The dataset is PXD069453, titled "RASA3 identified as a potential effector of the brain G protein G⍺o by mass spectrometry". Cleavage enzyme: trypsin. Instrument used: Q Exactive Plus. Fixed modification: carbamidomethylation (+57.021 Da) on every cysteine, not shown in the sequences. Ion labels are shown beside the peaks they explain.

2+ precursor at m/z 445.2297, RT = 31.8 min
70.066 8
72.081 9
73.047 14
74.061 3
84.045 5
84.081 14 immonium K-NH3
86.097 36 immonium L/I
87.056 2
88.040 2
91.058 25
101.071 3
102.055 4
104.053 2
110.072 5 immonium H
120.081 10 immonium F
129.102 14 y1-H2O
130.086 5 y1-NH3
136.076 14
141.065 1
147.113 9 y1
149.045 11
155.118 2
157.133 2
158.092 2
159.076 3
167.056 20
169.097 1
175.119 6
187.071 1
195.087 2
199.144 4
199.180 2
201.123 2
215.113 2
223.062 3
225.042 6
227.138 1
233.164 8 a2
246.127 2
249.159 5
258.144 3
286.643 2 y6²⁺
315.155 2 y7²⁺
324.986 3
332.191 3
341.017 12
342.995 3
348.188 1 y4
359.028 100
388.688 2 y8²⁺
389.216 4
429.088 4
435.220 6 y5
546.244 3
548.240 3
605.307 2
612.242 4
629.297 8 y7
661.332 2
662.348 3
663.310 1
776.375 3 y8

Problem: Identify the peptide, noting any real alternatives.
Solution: LFGHSGSGK
Confidence: near certain

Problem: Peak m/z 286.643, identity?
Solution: Assignment for m/z 286.643: y6²⁺, i.e. the last 6 residues (HSGSGK), charge 2+.

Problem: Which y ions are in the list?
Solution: y1, y4, y5, y6, y7 and y8.